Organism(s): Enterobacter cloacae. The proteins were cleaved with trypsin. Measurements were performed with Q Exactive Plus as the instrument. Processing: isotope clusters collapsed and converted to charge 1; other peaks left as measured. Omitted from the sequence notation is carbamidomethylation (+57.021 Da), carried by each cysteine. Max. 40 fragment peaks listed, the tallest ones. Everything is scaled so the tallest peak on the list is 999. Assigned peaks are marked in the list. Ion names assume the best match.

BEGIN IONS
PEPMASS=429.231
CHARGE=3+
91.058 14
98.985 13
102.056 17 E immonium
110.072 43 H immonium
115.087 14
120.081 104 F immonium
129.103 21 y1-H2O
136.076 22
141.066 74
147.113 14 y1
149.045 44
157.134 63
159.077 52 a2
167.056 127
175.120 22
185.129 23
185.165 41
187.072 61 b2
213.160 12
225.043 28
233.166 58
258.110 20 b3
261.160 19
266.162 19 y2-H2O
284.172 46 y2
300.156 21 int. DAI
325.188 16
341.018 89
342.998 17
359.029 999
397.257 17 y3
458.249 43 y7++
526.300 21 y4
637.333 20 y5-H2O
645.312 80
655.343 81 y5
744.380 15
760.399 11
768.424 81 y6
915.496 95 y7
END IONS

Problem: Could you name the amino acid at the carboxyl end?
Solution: Lysine, symbol K.

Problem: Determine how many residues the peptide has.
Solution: The peptide is 11 residues long.

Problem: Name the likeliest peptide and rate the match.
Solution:
1. ADAIFIEELHK	near certain

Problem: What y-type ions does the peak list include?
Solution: y1, y2, y3, y4, y5, y6 and y7.